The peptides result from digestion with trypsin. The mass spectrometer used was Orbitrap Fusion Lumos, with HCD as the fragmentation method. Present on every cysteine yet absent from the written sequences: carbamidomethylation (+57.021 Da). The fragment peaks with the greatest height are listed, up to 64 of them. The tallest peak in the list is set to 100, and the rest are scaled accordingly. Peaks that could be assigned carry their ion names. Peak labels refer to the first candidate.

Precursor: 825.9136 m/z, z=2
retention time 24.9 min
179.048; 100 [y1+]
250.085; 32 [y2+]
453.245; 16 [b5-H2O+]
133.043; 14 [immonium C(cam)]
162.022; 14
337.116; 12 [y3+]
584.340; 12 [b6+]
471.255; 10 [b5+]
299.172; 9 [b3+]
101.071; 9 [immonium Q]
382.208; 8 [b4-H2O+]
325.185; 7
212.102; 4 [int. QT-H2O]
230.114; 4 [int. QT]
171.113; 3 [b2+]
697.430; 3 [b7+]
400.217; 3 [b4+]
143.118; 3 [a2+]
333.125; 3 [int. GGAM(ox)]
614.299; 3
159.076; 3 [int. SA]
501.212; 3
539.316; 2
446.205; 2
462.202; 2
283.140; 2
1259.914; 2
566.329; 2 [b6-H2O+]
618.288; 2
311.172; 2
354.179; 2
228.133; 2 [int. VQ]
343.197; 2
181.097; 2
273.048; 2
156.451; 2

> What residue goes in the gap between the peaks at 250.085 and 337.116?
Delta = 87.031; match: serine (S) (residue mass 87.032).

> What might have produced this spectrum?
AVQTAILGGAM(ox)SVVSAC
Confidence: almost certain

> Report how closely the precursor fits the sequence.
That is an error of +0.6 ppm, since the calculated m/z is 825.9131.

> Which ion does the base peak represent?
The annotation at m/z 179.048 is y1+, which stands for the last residue (C), charge 1+.

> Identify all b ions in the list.
b2, b3, b4, b5, b6 and b7.